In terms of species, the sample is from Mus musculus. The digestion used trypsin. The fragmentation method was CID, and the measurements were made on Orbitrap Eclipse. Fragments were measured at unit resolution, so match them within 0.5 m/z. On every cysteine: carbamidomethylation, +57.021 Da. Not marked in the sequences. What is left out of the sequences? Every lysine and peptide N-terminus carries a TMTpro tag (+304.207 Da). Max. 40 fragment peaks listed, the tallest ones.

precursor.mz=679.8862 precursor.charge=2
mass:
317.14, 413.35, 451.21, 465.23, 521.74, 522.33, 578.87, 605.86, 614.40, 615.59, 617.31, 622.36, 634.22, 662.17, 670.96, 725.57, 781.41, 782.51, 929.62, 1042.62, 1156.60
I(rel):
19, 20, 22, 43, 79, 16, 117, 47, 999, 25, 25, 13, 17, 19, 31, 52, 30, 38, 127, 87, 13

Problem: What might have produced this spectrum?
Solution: TTAFGFLNAL
Chance of being right: 99%
Runners-up: -

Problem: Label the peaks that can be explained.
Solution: 317.14: y3 | 781.41: y7 | 725.57: b4 | 782.51: b5 | 929.62: b6 | 1042.62: b7 | 1156.60: b8 | 617.31: y6-NH3 | 670.96: parent-H2O++

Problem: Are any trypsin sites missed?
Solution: Missed sites: 0.

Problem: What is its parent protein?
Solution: Synaptic vesicle glycoprotein 2A (Sv2a, Q9JIS5), residues 683 to 692.

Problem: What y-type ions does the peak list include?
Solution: y3 and y7.

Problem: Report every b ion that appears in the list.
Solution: b4, b5, b6, b7 and b8.